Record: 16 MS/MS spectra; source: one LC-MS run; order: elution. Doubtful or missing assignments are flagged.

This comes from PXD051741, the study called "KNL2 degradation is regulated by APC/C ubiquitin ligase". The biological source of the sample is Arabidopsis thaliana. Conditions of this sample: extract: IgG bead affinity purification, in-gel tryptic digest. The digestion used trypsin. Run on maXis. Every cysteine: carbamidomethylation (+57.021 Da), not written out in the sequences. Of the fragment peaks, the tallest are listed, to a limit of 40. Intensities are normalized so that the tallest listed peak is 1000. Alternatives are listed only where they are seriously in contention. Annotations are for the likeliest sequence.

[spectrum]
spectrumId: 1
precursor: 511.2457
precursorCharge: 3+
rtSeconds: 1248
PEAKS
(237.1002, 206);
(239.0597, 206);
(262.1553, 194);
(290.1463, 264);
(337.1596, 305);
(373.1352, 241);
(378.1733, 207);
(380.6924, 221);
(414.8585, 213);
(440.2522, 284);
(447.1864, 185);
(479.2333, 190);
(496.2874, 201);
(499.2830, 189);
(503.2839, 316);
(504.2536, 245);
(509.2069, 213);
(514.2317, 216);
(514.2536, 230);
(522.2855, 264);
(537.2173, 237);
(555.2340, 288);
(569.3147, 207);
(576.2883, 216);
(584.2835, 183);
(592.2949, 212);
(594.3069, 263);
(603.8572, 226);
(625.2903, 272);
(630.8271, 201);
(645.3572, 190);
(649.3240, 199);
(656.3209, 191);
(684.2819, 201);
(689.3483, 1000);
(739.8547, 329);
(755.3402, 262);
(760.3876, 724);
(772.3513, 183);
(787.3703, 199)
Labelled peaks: 373.14 internal GEAD | 380.69 y8++ | 503.28 y5+ | 555.23 b5-NH3+ | 684.28 b6-NH3+ | 689.35 y7+ | 760.39 y8+ | 772.35 b7+
Plausible peptides:
* QKAEDEAAGEADGLK 0.60

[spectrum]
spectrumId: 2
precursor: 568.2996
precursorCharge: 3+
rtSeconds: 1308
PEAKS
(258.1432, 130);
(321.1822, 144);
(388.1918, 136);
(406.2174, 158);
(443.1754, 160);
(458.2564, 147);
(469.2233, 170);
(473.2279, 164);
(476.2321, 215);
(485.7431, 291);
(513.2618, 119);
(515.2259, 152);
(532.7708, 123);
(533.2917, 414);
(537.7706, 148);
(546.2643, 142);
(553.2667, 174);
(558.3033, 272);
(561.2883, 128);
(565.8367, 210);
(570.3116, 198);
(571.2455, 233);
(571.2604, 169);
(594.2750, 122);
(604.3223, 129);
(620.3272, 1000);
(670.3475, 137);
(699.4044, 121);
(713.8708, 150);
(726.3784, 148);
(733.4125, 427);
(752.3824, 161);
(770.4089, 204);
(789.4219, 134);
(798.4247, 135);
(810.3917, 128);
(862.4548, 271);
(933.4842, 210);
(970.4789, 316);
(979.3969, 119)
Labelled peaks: 258.14 y2-H2O+ | 443.18 internal PSEE | 458.26 y4-H2O+ | 485.74 b9++ | 533.29 y5+ | 620.33 y6+ | 733.41 y7+ | 752.38 b7-H2O+ | 770.41 b7+ | 862.45 y8+ | 933.48 y9+ | 970.48 b9+
Plausible peptides:
* KKPSEEAAEISGTVEK 0.90

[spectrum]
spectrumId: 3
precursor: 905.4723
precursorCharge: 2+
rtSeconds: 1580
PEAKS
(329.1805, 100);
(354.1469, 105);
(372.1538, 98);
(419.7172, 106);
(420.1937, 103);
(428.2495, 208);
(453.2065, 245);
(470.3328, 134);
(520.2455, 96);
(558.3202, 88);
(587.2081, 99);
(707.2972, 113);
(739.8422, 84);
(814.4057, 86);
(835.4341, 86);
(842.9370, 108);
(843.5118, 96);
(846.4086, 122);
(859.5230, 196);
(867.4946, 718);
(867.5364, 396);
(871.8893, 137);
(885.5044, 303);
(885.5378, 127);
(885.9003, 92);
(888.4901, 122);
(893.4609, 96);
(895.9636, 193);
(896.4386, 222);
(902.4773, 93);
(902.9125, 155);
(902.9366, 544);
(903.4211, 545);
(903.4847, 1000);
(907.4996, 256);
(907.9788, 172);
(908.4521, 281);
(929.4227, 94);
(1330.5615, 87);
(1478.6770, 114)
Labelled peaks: 354.15 b3+ | 453.21 b4+ | 470.33 y4+
Plausible peptides:
* ESHVGSSDENGLKPILK 0.60

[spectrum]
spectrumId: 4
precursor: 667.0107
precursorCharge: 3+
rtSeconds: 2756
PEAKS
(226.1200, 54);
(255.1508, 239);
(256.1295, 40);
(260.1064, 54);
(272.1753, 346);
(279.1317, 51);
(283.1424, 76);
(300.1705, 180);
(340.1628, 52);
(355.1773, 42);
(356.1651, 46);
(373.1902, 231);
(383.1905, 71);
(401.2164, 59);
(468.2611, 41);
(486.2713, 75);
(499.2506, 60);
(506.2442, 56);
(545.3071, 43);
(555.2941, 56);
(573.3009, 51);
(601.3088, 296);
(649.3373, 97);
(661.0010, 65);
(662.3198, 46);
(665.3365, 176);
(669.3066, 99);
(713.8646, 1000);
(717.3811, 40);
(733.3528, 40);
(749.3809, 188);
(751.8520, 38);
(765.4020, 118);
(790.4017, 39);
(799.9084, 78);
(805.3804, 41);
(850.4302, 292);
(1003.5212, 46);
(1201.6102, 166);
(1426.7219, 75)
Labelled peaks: 226.12 internal APG | 272.18 a2+ | 300.17 b2+ | 340.16 internal TTH | 401.22 b3+ | 545.31 a5+ | 555.29 b5-H2O+ | 573.30 b5+ | 601.31 y9++ | 661.00 parent-H2O+++ | 665.34 y11++ | 713.86 y12++ | 749.38 y13++ | 765.40 y5+ | 799.91 y14++ | 850.43 y15++ | 1003.52 y7+ | 1201.61 y9+ | 1426.72 y12+
Plausible peptides:
* WLTTAPGAPTTHWYQIR 0.99

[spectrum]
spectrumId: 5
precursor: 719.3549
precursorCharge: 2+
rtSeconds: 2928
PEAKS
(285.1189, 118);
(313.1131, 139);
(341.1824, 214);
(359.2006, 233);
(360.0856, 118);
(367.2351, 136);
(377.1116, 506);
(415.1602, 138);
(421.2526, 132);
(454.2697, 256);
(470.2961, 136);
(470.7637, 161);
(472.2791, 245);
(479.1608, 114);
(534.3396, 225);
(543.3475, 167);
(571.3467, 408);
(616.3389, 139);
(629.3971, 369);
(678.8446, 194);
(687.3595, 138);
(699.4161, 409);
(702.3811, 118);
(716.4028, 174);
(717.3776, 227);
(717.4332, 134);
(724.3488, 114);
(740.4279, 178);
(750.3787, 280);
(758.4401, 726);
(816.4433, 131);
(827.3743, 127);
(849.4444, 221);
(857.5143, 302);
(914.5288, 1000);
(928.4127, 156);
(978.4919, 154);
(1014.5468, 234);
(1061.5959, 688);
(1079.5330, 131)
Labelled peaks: 313.11 b3-CH4SO+ | 360.09 b3-NH3+ | 377.11 b3+ | 629.40 y7+ | 687.36 parent-CH4SO++ | 740.43 y8-H2O+ | 758.44 y8+ | 857.51 y9+ | 914.53 y10+ | 1061.60 y11+
Plausible peptides:
* DNM(ox)FGVEGGIALAK 0.90

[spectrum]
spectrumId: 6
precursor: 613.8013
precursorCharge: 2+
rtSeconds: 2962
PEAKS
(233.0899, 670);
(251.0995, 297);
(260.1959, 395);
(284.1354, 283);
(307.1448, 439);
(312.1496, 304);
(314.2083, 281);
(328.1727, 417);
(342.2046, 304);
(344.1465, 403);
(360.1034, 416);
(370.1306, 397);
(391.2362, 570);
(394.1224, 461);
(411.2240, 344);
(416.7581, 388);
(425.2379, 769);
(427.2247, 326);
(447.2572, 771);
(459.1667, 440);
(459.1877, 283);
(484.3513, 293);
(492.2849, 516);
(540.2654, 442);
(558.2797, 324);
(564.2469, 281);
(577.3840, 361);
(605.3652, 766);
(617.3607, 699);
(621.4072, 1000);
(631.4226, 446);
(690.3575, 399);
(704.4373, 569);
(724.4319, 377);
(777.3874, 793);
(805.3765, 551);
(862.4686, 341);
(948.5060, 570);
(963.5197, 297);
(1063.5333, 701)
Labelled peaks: 251.10 a2+ | 260.20 y2+ | 314.21 internal VIT | 342.20 internal EVI | 344.15 internal DEV | 360.10 internal DDE | 391.24 y3+ | 394.12 b3+ | 492.28 y4+ | 605.37 y5+ | 704.44 y6+ | 948.51 y8+ | 1063.53 y9+
Plausible peptides:
* YDDEVITMLK 0.99
Protein: Serine protease SPPA, chloroplastic (SPPA, Q9C9C0)

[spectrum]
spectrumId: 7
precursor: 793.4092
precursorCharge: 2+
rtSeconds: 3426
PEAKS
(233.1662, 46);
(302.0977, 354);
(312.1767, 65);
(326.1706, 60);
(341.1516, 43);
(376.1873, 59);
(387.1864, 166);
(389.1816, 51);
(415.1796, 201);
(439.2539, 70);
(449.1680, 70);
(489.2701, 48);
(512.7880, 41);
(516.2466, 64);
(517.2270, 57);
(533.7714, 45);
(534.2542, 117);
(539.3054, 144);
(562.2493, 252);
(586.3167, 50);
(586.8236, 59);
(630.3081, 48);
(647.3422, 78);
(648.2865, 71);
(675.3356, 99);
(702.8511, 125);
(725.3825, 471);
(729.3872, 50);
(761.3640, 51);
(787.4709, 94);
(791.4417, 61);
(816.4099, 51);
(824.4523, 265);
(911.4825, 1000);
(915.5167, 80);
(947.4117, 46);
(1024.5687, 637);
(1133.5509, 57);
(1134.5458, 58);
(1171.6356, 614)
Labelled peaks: 302.10 b3+ | 312.18 y2+ | 376.19 internal DIF | 387.19 a4+ | 415.18 b4+ | 489.27 internal DIFI | 512.79 y8++ | 534.25 a5+ | 539.31 y4+ | 562.25 b5+ | 586.32 y9++ | 586.82 y9++ iso1 | 647.34 a6+ | 675.34 b6+ | 725.38 y5+ | 824.45 y6+ | 911.48 y7+ | 1024.57 y8+ | 1171.64 y9+
Plausible peptides:
* GEDIFISVWNLHR 0.99

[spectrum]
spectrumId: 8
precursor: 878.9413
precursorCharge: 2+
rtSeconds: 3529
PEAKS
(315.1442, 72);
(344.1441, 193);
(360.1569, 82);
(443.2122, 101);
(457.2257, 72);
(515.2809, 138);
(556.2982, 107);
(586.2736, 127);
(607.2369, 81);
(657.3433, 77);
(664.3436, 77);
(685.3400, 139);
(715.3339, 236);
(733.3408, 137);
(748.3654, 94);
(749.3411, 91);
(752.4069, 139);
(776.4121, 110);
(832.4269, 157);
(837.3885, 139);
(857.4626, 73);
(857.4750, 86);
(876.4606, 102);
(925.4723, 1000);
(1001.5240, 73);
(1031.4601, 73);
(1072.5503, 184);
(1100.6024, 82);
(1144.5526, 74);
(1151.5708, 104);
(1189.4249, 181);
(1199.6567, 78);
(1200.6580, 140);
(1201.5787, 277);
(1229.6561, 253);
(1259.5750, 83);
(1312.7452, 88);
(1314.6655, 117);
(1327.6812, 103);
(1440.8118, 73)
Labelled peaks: 344.14 b3+ | 443.21 b4+ | 457.23 internal DEVL | 556.30 b5+ | 657.34 a6+ | 685.34 b6+ | 715.33 y6+ | 925.47 y8+ | 1072.55 y9+ | 1201.58 y10+ | 1314.67 y11+
Plausible peptides:
* VDEVLEFPLPGQEER 0.90

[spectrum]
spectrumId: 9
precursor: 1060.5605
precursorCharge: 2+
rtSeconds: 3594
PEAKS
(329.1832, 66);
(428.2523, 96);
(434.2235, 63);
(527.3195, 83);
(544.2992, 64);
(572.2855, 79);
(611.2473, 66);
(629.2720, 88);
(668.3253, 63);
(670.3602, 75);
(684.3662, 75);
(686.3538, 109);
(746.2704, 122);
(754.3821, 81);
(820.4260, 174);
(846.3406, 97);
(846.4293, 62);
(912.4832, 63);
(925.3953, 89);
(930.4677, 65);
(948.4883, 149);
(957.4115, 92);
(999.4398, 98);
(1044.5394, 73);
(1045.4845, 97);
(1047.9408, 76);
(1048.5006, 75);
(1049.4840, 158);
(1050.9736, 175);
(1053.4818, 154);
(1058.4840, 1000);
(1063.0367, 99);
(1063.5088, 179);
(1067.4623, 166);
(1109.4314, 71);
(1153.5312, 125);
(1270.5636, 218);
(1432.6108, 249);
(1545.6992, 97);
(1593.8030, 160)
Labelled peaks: 329.18 b3+ | 428.25 b4+ | 527.32 b5+ | 1044.54 y8+ | 1593.80 y13+
Plausible peptides:
* TVQVVPHVTDAIQEWIER 0.60
Likely co-fragmented peptide: LNNMVISMFGECSSITDAK [z=2] - 434.22 y4+ | 572.29 b5+ | 1067.46 y10+ | 1432.61 y13+ | 1545.70 y14+

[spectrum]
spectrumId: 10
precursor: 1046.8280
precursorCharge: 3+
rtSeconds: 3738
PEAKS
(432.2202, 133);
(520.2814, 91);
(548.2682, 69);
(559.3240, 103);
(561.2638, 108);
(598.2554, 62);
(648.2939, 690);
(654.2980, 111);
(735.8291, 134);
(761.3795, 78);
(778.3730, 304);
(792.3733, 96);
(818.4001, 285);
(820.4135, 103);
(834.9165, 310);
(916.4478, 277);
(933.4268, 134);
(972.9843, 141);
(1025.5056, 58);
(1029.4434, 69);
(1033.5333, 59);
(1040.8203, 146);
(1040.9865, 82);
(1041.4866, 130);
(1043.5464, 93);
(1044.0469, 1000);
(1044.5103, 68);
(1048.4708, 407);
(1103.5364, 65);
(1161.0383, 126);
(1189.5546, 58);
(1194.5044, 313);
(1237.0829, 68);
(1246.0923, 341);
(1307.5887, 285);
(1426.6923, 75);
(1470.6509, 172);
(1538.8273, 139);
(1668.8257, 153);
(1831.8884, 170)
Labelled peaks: 432.22 y4+ | 561.26 y5+ | 648.29 y6+ | 654.30 y12++ | 735.83 y13++ | 761.38 y7+ | 778.37 b14++ | 792.37 y14++ | 818.40 y8+ | 834.92 b15++ | 916.45 b16++ | 933.43 y9+ | 972.98 b17++ | 1040.82 parent-H2O+++ | 1103.54 b19++ | 1161.04 b20++ | 1189.55 b21++ | 1194.50 y11+ | 1237.08 b22-H2O++ | 1246.09 b22++ | 1307.59 y12+ | 1426.69 b13+ | 1470.65 y13+ | 1668.83 b15+ | 1831.89 b16+
Plausible peptides:
* AFASLINSQHDLEELYLM(ox)NDGISEDAAR 0.90

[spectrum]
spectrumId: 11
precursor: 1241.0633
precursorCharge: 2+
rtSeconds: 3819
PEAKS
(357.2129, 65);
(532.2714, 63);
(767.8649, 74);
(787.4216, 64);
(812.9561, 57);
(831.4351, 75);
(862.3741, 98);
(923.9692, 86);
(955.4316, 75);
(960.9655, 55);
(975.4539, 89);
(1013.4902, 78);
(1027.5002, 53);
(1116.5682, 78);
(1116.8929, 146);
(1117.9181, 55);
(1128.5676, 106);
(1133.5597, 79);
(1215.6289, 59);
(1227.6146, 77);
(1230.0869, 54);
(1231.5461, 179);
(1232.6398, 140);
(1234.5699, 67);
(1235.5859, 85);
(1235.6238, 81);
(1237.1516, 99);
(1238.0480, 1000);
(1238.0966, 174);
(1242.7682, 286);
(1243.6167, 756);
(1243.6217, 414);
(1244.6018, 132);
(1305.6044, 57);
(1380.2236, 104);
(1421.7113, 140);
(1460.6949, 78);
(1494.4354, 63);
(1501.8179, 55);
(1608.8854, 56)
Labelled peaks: 357.21 y3-H2O+ | 862.37 y8+ | 975.45 y9+ | 1234.57 y11+ | 1305.60 y12+
Plausible peptides:
* NLGNTGNDNLYAQMIEDADGLDK 0.60

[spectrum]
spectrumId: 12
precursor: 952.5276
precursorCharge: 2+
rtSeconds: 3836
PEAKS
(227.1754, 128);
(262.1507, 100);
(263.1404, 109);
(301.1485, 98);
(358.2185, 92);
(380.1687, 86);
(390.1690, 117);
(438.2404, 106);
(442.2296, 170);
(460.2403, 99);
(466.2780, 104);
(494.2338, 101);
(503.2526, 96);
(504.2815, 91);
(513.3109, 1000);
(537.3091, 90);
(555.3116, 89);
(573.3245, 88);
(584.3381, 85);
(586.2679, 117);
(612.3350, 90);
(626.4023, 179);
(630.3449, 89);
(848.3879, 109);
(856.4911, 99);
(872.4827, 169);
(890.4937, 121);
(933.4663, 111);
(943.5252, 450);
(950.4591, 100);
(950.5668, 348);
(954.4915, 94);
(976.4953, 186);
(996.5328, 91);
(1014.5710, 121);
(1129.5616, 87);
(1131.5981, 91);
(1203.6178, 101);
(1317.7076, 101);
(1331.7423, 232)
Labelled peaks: 442.23 b5-H2O+ | 460.24 b5+ | 513.31 y4+ | 555.31 b6-H2O+ | 573.32 b6+ | 612.34 b7-H2O+ | 626.40 y5+ | 630.34 b7+ | 856.49 y7+ | 872.48 b9-H2O+ | 890.49 b9+ | 943.53 y8+ | 996.53 y9-H2O+ | 1014.57 y9+ | 1131.60 b12-H2O+ | 1331.74 y12+
Plausible peptides:
* TVTSAIGLFASTELPLQR 0.90

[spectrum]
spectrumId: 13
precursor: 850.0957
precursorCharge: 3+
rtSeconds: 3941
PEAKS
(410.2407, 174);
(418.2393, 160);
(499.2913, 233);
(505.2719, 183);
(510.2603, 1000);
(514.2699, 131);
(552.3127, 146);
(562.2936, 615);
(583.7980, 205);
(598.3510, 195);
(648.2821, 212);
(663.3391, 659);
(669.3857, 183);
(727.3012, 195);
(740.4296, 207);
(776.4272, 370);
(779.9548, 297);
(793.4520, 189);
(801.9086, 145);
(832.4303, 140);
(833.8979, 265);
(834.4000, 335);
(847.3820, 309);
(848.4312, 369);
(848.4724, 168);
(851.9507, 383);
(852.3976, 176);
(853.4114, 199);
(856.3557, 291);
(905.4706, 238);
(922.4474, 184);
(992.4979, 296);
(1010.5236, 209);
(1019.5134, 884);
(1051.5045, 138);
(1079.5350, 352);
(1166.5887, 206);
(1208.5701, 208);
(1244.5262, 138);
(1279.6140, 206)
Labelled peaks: 410.24 b5-H2O+ | 418.24 y4+ | 499.29 b6+ | 505.27 y5+ | 562.29 y6+ | 598.35 b7+ | 663.34 y7+ | 669.39 b8+ | 740.43 b9+ | 776.43 y8+ | 793.45 b10-H2O+ | 905.47 y9+ | 992.50 y10+ | 1079.54 y11+ | 1208.57 y12+ | 1279.61 y13+
Plausible peptides:
* AVASVAVAAASEIEAESSEITGSGSVR 0.99

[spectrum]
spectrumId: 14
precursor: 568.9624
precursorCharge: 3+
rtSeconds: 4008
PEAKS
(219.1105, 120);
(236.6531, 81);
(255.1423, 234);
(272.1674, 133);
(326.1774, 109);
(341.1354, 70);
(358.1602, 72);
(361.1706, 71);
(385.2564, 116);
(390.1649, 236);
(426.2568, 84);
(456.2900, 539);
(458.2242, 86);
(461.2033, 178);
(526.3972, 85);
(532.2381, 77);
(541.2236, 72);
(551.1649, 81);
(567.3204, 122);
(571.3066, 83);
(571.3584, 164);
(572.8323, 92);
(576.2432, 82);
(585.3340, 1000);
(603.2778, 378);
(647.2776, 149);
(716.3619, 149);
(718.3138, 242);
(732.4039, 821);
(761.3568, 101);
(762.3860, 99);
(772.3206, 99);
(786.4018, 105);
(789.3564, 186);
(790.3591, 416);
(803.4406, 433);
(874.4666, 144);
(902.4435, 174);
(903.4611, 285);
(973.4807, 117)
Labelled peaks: 219.11 internal AF | 255.14 y2-NH3+ | 272.17 y2+ | 385.26 y3+ | 390.16 internal PYE | 456.29 y4+ | 461.20 internal PYEA | 532.24 internal PYEAA | 567.32 y5-H2O+ | 576.24 b4+ | 585.33 y5+ | 603.28 internal PYEAAA | 647.28 b5+ | 718.31 b6+ | 732.40 y6+ | 761.36 a7+ | 786.40 y7-NH3+ | 789.36 b7+ | 803.44 y7+ | 902.44 b8+ | 973.48 b9+
Plausible peptides:
* WPYEAAAIAFEAIPR 0.99

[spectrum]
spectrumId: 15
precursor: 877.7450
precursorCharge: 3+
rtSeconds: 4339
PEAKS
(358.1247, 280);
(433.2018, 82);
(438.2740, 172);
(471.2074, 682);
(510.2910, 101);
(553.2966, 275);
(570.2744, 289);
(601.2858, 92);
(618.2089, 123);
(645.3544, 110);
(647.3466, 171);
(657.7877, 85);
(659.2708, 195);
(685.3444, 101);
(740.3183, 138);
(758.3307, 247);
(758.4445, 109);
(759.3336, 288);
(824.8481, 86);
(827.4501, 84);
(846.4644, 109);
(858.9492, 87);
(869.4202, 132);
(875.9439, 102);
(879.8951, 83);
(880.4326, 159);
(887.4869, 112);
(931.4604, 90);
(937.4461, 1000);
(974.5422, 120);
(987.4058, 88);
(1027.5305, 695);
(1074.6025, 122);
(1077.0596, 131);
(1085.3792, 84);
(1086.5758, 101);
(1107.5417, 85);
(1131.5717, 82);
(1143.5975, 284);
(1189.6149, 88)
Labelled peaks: 618.21 internal PM(ox)DEE | 645.35 y5+ | 659.27 b5+ | 740.32 b6-H2O+ | 758.33 b6+ | 758.44 y6+ | 887.49 y7+ | 937.45 y16++ | 1086.58 y9+ | 1143.60 y10+
Plausible peptides:
* LEDDWVPM(ox)DEELGAQELEEVIR 0.90

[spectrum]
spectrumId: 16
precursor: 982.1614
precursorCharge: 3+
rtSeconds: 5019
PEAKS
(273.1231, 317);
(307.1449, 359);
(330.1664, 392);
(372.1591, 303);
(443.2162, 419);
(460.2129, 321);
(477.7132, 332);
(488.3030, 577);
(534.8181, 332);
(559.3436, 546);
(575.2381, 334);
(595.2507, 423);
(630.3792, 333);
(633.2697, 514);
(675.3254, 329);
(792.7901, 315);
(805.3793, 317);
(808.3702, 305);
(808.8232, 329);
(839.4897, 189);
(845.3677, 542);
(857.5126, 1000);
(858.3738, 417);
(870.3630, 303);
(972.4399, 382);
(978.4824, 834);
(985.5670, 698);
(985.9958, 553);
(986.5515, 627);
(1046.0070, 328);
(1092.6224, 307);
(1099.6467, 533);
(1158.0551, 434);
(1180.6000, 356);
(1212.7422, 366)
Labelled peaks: 488.30 y4+ | 559.34 y5+ | 595.25 b5+ | 630.38 y6+ | 808.82 b14-H2O++ | 839.49 y8-H2O+ | 857.51 y8+ | 858.37 b15-H2O++ | 870.36 b7+ | 985.57 y9+ | 1158.06 b20++
Plausible peptides:
* NDHDIFQTFEGDNTVLLQQVAADLLK 0.90